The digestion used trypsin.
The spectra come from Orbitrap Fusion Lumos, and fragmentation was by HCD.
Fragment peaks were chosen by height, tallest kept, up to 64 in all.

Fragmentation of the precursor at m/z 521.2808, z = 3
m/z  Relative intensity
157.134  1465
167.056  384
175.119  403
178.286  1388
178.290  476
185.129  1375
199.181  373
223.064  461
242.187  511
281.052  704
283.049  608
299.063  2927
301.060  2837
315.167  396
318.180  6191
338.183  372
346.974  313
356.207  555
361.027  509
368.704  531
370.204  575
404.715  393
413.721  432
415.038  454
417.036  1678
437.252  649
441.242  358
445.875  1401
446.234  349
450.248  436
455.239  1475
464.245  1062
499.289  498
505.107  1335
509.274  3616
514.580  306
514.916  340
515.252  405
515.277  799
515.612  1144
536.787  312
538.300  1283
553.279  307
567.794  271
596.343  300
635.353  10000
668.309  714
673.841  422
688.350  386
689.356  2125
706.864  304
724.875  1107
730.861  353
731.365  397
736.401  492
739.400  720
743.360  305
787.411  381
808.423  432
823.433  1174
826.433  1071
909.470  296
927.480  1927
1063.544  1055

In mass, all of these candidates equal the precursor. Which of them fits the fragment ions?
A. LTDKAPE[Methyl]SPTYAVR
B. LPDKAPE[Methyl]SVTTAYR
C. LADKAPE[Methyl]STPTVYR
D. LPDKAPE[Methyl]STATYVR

C. Looking at matched b and y ions, we get 2 for A, 3 for B, 22 for C and 4 for D.

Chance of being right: 90%
Matched peaks:
| m/z | ion |
|---|---|
| 157.134 | a2 |
| 175.119 | y1 |
| 185.129 | b2 |
| 315.167 | int ADK |
| 318.180 | y5++ |
| 338.183 | y2 |
| 368.704 | y6++ |
| 370.204 | b7++ |
| 404.715 | b8-H2O++ |
| 413.721 | b8++ |
| 437.252 | y3 |
| 455.239 | b9-H2O++ |
| 464.245 | b9++ |
| 499.289 | b5 |
| 515.277 | parent-H2O+++ |
| 515.612 | parent-H2O+++ isotope |
| 538.300 | y4 |
| 567.794 | y10++ |
| 596.343 | b6 |
| 635.353 | y5 |
| 689.356 | y12++ |
| 724.875 | y13++ |
| 736.401 | y6 |
| 739.400 | b7 |
| 808.423 | b8-H2O |
| 823.433 | y7 |
| 826.433 | b8 |
| 909.470 | b9-H2O |
| 927.480 | b9 |
| 1063.544 | y9 |